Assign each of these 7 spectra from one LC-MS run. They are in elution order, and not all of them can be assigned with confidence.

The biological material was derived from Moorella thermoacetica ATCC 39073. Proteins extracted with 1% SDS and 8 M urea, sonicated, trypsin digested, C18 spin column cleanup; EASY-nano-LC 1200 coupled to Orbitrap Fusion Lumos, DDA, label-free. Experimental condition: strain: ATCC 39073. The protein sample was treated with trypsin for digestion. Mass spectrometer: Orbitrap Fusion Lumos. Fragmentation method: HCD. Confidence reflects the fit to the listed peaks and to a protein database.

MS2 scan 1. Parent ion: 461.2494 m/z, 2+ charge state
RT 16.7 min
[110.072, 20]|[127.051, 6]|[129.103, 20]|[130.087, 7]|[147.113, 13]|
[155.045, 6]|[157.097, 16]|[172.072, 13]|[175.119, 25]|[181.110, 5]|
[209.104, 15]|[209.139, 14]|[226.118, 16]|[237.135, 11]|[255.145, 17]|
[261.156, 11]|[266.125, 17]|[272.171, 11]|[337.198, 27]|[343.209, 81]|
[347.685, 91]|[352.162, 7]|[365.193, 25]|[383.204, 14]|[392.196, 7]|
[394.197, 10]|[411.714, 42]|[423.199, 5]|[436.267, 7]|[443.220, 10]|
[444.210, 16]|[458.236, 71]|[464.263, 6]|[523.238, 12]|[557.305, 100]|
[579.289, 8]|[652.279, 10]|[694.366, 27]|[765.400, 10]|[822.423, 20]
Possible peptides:
1. VGAHVDAPR (confidence 99%)
Modified residues: none; Error: +1.6 ppm; Explained intensity: 84%; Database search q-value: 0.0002; Neutral mass: 920.484 Da
Fragment matches:
* 110.07 = immonium H
* 129.10 = a2
* 157.10 = b2
* 175.12 = y1
* 181.11 = AH-CO internal
* 209.10 = AH internal
* 209.14 = HV-CO internal
* 237.14 = HV internal
* 255.15 = y2-NH3
* 266.13 = GAH internal
* 272.17 = y2
* 337.20 = a4
* 343.21 = y3
* 347.69 = y6++
* 352.16 = HVD internal
* 365.19 = b4
* 383.20 = y7++
* 411.71 = y8++
* 423.20 = AHVD internal
* 436.27 = a5
* 458.24 = y4
* 464.26 = b5
* 557.31 = y5
* 579.29 = b6
* 694.37 = y6
* 765.40 = y7
* 822.42 = y8

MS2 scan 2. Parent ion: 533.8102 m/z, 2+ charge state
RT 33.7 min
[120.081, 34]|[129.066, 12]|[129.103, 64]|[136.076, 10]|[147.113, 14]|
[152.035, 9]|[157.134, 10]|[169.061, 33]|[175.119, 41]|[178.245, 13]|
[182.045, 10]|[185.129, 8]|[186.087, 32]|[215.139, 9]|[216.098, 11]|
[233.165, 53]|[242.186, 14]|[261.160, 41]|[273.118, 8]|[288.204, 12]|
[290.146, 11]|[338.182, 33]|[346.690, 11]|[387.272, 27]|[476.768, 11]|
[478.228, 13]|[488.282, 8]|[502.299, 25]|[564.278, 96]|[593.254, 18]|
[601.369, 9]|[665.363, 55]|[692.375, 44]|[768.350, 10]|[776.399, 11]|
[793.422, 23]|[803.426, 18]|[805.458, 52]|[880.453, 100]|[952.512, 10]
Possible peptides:
1. LFIKPEYR with an M+1 precursor (confidence 99%)
Modified residues: none; Explained intensity: 43%; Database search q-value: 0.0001; Neutral mass: 1065.606 Da (M+1 peak)
Fragment matches:
* 120.08 = immonium F
* 136.08 = immonium Y
* 175.12 = y1
* 233.17 = a2
* 242.19 = IK internal
* 261.16 = b2
* 338.18 = y2
* 346.69 = y5++
* 476.77 = y7++
* 564.28 = y4
* 692.38 = y5
* 805.46 = y6

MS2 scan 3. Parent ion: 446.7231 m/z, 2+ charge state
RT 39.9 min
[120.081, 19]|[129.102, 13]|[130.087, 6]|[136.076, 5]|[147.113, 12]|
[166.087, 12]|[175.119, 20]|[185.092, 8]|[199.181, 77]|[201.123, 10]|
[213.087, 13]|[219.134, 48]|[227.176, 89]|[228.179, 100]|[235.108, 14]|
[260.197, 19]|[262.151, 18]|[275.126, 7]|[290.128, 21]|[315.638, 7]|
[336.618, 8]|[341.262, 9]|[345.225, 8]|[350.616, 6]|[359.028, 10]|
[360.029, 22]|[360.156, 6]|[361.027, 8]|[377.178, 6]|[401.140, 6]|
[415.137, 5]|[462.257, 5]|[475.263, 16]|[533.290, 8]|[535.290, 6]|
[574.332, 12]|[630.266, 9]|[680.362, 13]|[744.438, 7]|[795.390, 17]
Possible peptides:
1. PDFASDLK (confidence 99%)
Modified residues: none; Error: -2.4 ppm; Explained intensity: 20%; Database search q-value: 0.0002; Neutral mass: 891.432 Da
Fragment matches:
* 120.08 = immonium F
* 129.10 = y1-H2O
* 130.09 = y1-NH3
* 147.11 = y1
* 185.09 = a2
* 213.09 = b2
* 260.20 = y2
* 360.16 = b3
* 462.26 = y4
* 533.29 = y5
* 680.36 = y6
* 795.39 = y7

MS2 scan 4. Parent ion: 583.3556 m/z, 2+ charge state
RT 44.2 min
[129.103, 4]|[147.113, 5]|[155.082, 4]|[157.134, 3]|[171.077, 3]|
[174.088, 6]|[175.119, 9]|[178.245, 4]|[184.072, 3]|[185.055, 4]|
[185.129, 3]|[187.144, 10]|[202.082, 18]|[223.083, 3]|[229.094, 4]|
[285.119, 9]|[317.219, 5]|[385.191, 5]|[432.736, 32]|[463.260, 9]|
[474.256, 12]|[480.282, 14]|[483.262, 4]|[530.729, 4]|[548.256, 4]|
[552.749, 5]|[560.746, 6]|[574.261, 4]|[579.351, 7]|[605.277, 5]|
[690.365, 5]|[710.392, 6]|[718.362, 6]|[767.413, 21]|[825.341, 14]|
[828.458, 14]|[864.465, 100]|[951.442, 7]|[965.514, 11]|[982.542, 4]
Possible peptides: unknown
Neutral mass: 1164.697 Da

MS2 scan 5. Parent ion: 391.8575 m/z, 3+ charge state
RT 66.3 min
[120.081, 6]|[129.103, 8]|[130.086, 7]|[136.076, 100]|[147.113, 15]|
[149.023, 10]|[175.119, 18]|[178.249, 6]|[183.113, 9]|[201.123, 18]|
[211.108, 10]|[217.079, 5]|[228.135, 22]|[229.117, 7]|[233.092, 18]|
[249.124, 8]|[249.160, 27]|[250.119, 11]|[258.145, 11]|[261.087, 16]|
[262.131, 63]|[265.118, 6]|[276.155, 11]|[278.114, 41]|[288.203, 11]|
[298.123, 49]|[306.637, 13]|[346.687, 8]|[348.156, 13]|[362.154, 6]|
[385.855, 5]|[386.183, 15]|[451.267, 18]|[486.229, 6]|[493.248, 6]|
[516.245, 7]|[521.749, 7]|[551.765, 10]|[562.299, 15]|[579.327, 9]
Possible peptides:
1. AAVSIDQYLR, carrying a calcium ion in place of two protons (+37.947 Da) at an undetermined site (confidence 90%)
Neutral mass: 1172.551 Da
Fragment matches:
* 136.08 = immonium Y
* 175.12 = y1
* 258.15 = AVS internal
* 288.20 = y2
* 385.86 = precursor-H2O+++
* 386.18 = precursor-NH3+++
* 451.27 = y3
* 516.25 = y8++
* 551.77 = y9++
* 562.30 = y4-NH3
* 579.33 = y4

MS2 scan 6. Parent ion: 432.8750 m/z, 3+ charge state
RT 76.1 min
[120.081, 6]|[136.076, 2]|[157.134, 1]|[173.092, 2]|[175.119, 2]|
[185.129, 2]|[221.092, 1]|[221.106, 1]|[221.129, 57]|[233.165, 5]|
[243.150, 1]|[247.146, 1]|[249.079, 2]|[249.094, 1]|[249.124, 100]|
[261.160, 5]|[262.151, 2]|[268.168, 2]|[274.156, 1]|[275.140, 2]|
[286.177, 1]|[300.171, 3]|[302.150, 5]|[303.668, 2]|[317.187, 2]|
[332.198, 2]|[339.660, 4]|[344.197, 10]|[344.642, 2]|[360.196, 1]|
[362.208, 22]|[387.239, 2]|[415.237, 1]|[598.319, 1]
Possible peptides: none found
Neutral mass: 1295.603 Da

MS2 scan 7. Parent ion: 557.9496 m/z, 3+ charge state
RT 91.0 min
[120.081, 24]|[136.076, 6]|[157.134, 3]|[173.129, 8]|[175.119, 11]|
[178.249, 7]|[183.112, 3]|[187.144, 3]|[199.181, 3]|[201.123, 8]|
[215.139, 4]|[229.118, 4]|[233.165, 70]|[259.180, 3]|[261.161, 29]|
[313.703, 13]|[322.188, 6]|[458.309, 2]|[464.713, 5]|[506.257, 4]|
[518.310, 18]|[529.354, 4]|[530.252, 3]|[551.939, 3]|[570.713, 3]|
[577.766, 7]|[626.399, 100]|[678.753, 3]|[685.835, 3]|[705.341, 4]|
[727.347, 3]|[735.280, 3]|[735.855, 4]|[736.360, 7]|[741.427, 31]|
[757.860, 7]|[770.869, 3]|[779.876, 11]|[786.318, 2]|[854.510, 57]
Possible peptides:
1. ISTLITDSGIDPVFR and a potassium ion in place of a proton (+37.956 Da), position not fixed by the fragments (confidence 40%)
2. another sequence or form (confidence 60%)
Neutral mass: 1670.827 Da
Fragment matches:
* 120.08 = immonium F
* 173.13 = a2
* 175.12 = y1
* 183.11 = b2-H2O
* 201.12 = b2
* 322.19 = y2
* 518.31 = y4
* 551.94 = precursor-H2O+++
* 685.84 = y12++
* 727.35 = y13-H2O++
* 736.36 = y13++
* 770.87 = y14-H2O++
* 779.88 = y14++